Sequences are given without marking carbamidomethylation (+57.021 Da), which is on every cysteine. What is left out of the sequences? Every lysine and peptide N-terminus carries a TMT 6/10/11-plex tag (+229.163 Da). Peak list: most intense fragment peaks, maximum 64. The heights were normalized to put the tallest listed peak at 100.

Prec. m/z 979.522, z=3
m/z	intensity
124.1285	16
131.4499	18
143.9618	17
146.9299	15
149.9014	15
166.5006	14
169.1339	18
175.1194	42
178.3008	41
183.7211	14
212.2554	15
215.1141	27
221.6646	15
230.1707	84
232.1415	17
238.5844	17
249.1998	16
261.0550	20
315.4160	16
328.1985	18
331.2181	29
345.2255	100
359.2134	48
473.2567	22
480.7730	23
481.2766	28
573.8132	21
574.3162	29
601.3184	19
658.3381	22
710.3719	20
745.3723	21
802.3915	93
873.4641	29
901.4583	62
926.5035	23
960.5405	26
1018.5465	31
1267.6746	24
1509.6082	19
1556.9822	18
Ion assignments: y1 +R = 175.12; y2 +G = 232.14; y3 +L = 345.23; y8 = 926.50; y19(2+) = 1018.55; b1 +E = 359.21; b2 +N = 473.26; b3 +Q = 601.32; b4 +G = 658.34; b5 +S = 745.37; b6 +G = 802.39; b7 +V = 901.46; y2-17 = 215.11; y3-17 = 328.20; y11-17 = 1267.67; a1 = 331.22; a7 = 873.46; intact tag = 230.17
Leading candidate: ENQGSGVPVSGPNLSTTRPIQQDLGR
Conf.: high
Modifications: only the fixed ones; Molecular formula: C120[13C]4H207N38[15N]O43; Explained intensity: 61%; Protein: Voltage-dependent P/Q-type calcium channel subunit alpha-1A (Cacna1a, P97445); Position in protein: 989-1014; Protein's organism: Mus musculus; Order taken from the database: P8-R18, P19-D23

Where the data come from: Derived from Mus musculus. Recorded for this sample: material: spinal cord, Triton X-100 insoluble fraction; extract: 0.5% Triton X-100 insoluble fraction. Protein digestion was performed with trypsin. Measured on Orbitrap Fusion Lumos.